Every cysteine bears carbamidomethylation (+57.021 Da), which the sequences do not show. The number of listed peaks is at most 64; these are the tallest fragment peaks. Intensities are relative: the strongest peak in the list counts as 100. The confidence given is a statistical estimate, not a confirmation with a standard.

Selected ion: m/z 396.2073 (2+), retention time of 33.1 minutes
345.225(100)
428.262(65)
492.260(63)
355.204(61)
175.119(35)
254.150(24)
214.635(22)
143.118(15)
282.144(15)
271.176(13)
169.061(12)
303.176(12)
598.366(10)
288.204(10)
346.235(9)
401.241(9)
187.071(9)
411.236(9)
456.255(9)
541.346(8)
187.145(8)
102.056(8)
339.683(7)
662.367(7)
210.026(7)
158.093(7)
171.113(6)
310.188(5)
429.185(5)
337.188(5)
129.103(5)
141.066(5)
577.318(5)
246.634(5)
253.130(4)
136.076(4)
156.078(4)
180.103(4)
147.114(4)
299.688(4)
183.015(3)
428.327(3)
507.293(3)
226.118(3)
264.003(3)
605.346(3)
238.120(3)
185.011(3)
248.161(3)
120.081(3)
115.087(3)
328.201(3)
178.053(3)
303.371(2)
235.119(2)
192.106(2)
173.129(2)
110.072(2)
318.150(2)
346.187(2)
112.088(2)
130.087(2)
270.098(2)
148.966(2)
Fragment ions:
* 175.12 = y1
* 288.20 = y2
* 345.23 = y3
* 492.26 = y4
* 246.63 = y4^2
* 605.35 = y5
* 303.18 = y5^2
* 662.37 = y6
* 187.07 = b2
* 158.09 = y1-NH3
* 271.18 = y2-NH3
* 328.20 = y3-NH3
* 428.26 = y4-CH4SO
* 214.64 = y4-CH4SO^2
* 238.12 = y4-NH3^2
* 541.35 = y5-CH4SO
* 598.37 = y6-CH4SO
* 169.06 = b2-H2O
* 282.14 = b3-H2O
* 429.19 = b4-H2O
* 102.06 = a1
* 143.12 = internal-GI-CO
* 171.11 = internal-GI
* 318.15 = internal-GIM[Oxidation]
* 112.09 = Imm-R-NH3
Proposed peptide: EGIM[Oxidation]GLR
Match probability: 99%
Formula: C32H58N10O11S
Calculated monoisotopic mass: 790.4007 Da
Matched intensity: 65%
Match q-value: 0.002
Residues whose order the peaks leave open: none

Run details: Proteins were subjected to digestion with trypsin. Acquisition details: instrument Q Exactive, fragmentation HCD.